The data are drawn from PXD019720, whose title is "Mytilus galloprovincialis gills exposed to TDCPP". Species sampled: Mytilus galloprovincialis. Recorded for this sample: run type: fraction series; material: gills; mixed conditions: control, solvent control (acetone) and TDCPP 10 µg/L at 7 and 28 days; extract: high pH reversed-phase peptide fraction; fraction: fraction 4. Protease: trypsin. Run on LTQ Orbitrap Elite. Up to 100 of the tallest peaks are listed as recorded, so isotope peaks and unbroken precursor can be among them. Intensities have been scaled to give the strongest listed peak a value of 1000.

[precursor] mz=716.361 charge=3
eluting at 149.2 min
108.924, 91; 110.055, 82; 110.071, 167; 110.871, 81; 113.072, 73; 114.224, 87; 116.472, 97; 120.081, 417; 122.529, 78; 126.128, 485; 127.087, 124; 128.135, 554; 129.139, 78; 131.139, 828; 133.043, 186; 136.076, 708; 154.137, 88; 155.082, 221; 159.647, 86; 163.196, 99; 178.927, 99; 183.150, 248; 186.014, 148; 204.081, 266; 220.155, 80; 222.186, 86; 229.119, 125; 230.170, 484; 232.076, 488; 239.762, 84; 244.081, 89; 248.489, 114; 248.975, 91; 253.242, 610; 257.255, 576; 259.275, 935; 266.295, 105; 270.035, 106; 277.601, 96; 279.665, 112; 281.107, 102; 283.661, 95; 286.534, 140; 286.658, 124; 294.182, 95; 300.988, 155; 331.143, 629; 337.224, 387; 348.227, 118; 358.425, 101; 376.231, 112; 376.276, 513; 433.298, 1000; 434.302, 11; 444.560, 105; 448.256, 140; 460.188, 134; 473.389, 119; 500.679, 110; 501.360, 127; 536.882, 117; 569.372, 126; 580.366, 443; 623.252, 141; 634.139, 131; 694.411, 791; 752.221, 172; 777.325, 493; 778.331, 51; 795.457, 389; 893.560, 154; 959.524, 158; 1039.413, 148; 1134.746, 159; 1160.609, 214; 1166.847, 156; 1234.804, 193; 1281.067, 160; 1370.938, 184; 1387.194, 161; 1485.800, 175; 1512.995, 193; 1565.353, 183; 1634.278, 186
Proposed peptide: C(+57.02)AVEYPGPITTYTNFGK(+229.16) (secure, 99%)
Modifications: carbamidomethylation on C1 and a TMT 6/10/11-plex tag on K17
Calculated monoisotopic mass: 2146.0608 Da
Share of listed intensity explained: 49%
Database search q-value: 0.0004
Organism: Mytilus galloprovincialis
Order taken from the database: C1-A2, P6-G7, P8-I9, T10-Y12
Ions assigned:
120.081 imm F
126.128 reporter ion
128.135 reporter ion
129.139 reporter ion
131.139 reporter ion
133.043 a1
136.076 imm Y
204.081 a2
230.170 cleaved tag
232.076 b2
331.143 b3
376.276 y1
433.298 y2
434.302 y2 isotope
460.188 b4
580.366 y3
623.252 b5
694.411 y4
777.325 b7
778.331 b7 isotope
795.457 y5
1160.609 y8